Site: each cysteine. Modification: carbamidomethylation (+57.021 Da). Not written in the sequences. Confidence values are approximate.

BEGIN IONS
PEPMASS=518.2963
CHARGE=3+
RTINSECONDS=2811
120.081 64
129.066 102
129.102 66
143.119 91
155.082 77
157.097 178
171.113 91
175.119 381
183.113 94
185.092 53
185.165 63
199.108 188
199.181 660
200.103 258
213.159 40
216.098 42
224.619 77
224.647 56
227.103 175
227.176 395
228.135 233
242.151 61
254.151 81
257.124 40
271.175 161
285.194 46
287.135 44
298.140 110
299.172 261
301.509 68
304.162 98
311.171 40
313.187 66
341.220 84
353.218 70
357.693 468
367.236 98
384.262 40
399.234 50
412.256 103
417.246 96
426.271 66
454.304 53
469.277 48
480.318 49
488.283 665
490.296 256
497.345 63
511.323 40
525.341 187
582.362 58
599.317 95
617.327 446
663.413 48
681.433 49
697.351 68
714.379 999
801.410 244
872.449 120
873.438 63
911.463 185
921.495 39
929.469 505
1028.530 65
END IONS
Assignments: 129.07 GA internal, 129.10 VG-CO internal, 143.12 AV-CO internal, 157.10 VG internal, 171.11 AV internal, 175.12 y_1, 185.09 SP internal, 185.17 LV-CO internal, 199.11 PE-CO internal, 199.18 a_2, 200.10 GAA internal, 213.16 LV internal, 216.10 GAS internal, 227.10 PE internal, 227.18 b_2, 228.14 VGA internal, 242.15 AAV internal, 287.14 y_2-NH3, 298.14 PEA internal, 299.17 VGAA internal, 304.16 y_2, 341.22 LVGA internal, 357.69 y_6²⁺, 399.23 y_3-H2O, 417.25 y_3, 454.30 b_5, 488.28 y_4, 497.35 a_6, 525.34 b_6, 599.32 y_5-H2O, 617.33 y_5, 663.41 b_8-H2O, 681.43 b_8, 697.35 y_6-NH3, 714.38 y_6, 801.41 y_7, 872.45 y_8, 911.46 y_9-H2O, 929.47 y_9, 1028.53 y_10
Possible peptides:
* LLVGAAVGASPEALER	very strong
PTMs: none
Monoisotopic mass: 1551.8621 Da
Share of listed intensity explained: 82%
Cleavages seen: 12 of 15
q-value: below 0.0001
From protein: Inosine-5'-monophosphate dehydrogenase (guaB, A0ABY6IA49)
Protein's organism: Streptomyces peucetius
Observed mass: 1551.867 Da

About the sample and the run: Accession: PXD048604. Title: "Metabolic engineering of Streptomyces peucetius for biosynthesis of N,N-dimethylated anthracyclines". Sample species: Streptomyces peucetius subsp. caesius. The digesting enzyme was trypsin. Mass spectrometer: Q Exactive HF. Fragmentation method: HCD.